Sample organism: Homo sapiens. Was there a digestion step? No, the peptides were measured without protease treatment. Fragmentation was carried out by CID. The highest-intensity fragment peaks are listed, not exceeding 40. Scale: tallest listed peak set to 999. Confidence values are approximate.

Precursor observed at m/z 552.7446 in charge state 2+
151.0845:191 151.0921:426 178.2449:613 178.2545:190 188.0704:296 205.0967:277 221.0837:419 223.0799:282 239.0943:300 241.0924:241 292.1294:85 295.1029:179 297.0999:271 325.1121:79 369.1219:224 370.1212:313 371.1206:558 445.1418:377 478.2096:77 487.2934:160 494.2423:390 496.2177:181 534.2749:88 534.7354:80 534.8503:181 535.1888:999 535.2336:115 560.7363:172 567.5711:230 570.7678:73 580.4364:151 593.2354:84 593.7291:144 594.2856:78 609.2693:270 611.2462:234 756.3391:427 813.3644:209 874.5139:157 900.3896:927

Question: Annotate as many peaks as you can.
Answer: 205.0967: y1, 292.1294: y2, 496.2177: y4, 611.2462: y5, 494.2423: b4, 609.2693: b5, 756.3391: b6, 813.3644: b7, 900.3896: b8, 478.2096: y4-H2O, 593.2354: y5-H2O

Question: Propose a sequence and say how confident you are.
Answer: KSFMDFGSW
Reliability: 99%
Alternative assignments: none

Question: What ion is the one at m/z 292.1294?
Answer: m/z 292.1294 = y2; the last 2 residues (SW), charge 1+.

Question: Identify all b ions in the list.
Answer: b4, b5, b6, b7 and b8.